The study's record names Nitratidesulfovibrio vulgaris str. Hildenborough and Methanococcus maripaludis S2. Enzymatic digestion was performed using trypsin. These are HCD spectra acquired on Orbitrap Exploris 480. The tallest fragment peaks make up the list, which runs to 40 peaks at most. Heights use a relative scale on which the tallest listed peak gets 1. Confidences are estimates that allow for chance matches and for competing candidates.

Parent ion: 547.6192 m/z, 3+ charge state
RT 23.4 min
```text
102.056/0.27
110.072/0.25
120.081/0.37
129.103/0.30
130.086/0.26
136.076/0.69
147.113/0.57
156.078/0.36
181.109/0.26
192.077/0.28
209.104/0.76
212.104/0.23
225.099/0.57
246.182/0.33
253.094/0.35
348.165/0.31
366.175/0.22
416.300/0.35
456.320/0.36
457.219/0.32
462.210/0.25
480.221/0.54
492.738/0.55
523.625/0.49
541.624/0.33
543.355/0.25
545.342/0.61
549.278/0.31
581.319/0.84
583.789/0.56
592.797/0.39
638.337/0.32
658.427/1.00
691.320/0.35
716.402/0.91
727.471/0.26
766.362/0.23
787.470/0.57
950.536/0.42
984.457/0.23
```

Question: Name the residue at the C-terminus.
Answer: Arginine, written R.

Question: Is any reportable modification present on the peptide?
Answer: Yes, the peptide has deamidation on N1.

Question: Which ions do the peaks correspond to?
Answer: y5 = 658.43 | y9^2 = 581.32 | Y immonium = 136.08 | y4 = 545.34 | y6 = 787.47 | a2 = 225.10 | b4 = 480.22 | y7 = 950.54 | b6 = 691.32 | b2 = 253.09 | y3 = 416.30 | y10^2 = 638.34 | b3-H2O = 348.17 | E immonium = 102.06 | b4-H2O = 462.21 | H immonium = 110.07 | internal NP = 212.10 | b3 = 366.18

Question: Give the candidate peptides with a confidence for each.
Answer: N[Deamidated]HLNPNYELEKLR
Probability: 0.98
Lower-ranked matches: none in contention